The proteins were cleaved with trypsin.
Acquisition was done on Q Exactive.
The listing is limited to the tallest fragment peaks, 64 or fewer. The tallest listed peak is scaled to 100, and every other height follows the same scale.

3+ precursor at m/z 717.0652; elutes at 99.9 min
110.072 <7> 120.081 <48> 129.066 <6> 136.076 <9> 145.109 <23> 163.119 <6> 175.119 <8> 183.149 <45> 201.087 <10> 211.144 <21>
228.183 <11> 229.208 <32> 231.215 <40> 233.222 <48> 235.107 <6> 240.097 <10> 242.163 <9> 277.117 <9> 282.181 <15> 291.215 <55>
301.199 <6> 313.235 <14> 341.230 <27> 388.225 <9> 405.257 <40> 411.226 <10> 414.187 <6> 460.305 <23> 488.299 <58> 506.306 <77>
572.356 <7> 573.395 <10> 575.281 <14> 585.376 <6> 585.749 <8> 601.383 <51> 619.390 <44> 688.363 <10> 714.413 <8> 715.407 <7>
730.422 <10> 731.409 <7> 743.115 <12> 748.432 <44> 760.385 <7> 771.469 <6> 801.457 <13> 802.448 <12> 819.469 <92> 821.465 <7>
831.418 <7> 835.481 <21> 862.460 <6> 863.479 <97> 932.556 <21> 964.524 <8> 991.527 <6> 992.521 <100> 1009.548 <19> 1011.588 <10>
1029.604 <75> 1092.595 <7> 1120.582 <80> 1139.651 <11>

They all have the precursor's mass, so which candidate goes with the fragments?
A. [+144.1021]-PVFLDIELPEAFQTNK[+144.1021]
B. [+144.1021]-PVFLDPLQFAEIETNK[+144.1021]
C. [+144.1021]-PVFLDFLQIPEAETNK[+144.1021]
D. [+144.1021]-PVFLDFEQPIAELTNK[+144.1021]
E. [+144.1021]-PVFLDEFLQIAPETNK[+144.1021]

[+144.1021]-PVFLDFEQPIAELTNK[+144.1021] (D). Matches (b and y ions) = 7 for A, 8 for B, 8 for C, 15 for D and 8 for E.

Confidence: confident, 99%
Fragment ions: 291.215 is y1, 405.257 is y2, 506.306 is y3, 619.390 is y4, 748.432 is y5, 819.469 is y6, 932.556 is y7, 1029.604 is y8, 242.163 is b1, 341.230 is b2, 488.299 is b3, 601.383 is b4, 863.479 is b6, 992.521 is b7, 1120.582 is b8, 730.422 is y5-H2O, 731.409 is y5-NH3, 801.457 is y6-H2O, 802.448 is y6-NH3, 1011.588 is y8-H2O, 1139.651 is y9-H2O, 313.235 is a2, 460.305 is a3, 835.481 is a6, 964.524 is a7, 183.149 is PI-CO internal, 201.087 is AE internal, 211.144 is PI internal, 277.117 is FE internal, 282.181 is PIA internal, 411.226 is PIAE internal, 120.081 is imm(F), 145.109 is cleaved tag